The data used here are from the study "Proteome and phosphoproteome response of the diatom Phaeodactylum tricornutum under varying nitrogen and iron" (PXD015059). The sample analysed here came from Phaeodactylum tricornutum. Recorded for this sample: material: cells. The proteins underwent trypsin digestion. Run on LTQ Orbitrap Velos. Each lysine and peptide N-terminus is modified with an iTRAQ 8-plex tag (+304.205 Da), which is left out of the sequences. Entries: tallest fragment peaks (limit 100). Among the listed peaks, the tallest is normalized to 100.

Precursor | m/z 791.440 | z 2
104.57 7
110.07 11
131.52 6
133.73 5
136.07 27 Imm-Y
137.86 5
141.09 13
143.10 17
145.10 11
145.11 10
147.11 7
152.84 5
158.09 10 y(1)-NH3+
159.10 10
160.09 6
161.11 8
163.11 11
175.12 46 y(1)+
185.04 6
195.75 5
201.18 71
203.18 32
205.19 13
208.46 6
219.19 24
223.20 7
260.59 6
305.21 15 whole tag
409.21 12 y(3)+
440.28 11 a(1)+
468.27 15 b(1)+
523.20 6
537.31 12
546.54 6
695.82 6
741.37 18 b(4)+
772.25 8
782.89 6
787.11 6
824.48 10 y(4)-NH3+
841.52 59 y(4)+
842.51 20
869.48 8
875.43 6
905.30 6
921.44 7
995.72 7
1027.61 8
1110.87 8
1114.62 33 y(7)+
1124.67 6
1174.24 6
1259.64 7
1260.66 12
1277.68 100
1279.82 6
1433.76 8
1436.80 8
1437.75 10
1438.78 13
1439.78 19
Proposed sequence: YSADKYAR
Reliability: 90%
Elemental formula: C57[13C]14H112N18[15N]2O20 | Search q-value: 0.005 | Source protein: Chlorophyll a-b binding protein, chloroplastic (PTTT1_LOCUS40179, A0A8J9X6J9) | Protein positions: 78-85 | Protein's organism: Phaeodactylum tricornutum | Precursor neutral mass: 1580.865 Da | Stretches of unproven order: S2-D4, Y6-A7